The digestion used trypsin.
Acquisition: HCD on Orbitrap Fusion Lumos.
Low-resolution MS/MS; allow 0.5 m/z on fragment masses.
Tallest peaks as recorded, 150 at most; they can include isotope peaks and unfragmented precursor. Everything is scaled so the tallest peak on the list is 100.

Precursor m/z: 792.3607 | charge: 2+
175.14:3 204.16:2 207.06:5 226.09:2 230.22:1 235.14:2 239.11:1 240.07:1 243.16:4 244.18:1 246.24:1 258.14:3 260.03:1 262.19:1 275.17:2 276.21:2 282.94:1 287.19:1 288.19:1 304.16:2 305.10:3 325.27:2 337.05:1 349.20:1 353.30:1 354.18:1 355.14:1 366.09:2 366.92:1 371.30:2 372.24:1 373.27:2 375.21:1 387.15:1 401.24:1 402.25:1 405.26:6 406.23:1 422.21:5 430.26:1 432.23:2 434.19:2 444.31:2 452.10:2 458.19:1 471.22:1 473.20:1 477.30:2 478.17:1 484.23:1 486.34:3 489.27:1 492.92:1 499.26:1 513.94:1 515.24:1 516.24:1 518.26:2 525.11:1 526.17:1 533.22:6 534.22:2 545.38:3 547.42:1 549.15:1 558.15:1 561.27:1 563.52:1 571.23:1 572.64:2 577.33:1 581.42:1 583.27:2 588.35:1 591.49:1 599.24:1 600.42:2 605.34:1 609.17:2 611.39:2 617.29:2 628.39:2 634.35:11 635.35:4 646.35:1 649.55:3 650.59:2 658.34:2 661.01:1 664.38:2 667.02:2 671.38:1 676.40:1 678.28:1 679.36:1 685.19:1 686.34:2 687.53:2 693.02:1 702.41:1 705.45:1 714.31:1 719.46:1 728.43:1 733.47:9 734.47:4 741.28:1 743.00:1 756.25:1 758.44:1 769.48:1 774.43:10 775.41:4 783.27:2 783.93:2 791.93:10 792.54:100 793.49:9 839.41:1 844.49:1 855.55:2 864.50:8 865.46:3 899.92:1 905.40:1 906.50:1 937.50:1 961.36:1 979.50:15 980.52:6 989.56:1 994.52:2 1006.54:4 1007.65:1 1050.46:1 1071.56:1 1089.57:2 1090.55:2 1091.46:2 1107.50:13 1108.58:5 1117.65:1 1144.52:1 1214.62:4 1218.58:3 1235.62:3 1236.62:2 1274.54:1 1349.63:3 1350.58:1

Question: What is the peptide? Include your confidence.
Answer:
- SFNQQDMVTQTER - very high, 99%

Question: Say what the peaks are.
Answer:
- y1, 175.14
- a2, 207.06
- b2, 235.14
- y2-NH3, 287.19
- y2, 304.16
- b3, 349.20
- y3-H2O, 387.15
- y3, 405.26
- y3 M+1, 406.23
- b4, 477.30
- y4, 533.22
- y4 M+1, 534.22
- a5, 577.33
- b5-NH3, 588.35
- b5, 605.34
- y5-NH3, 617.29
- y5, 634.35
- y5 M+1, 635.35
- b6-H2O, 702.41
- y6, 733.47
- y6 M+1, 734.47
- y7, 864.50
- y7 M+1, 865.46
- y8, 979.50
- y8 M+1, 980.52
- y9-H2O, 1089.57
- y9-NH3, 1090.55
- y9-NH3 M+1, 1091.46
- y9, 1107.50
- y9 M+1, 1108.58
- y10-NH3, 1218.58
- y10, 1235.62
- y10 M+1, 1236.62
- y11, 1349.63
- y11 M+1, 1350.58

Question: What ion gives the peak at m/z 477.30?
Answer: The identity of the m/z 477.30 peak is b4: the first 4 residues (SFNQ), charge 1+.

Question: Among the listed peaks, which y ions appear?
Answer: y1, y2, y3, y4, y5, y6, y7, y8, y9, y10 and y11.

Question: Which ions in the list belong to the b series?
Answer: b2, b3, b4 and b5.

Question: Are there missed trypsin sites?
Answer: None were missed.